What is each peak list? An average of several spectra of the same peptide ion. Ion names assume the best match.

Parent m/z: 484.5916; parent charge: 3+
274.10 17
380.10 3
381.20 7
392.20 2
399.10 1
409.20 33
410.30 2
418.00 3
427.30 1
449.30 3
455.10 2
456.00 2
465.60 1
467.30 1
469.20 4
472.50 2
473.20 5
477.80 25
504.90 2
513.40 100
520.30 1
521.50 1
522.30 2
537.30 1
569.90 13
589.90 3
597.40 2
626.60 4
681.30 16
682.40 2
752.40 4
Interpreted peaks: y2+ at 274.10; b4-H2O+ at 409.20; b4-H2O+ isotope at 410.30; y12+++ at 418.00; y8++ at 449.30; y9++ at 477.80; y10++ at 513.40; y11++ at 569.90; b12++ at 589.90; y12++ at 626.60
Peptide: EALIAGNSVHADVR - 0.99
Mods: none | Molecular formula: C61H102N20O21 | Matched intensity: 76% | Backbone bonds with an ion: 6 of 13 | Source protein: Probable oligoribonuclease (rex2, O94626) | Position in protein: 174-187

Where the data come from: Source species: Schizosaccharomyces pombe. The spectra were recorded with CID fragmentation. Low-resolution MS/MS; allow 0.5 m/z on fragment masses.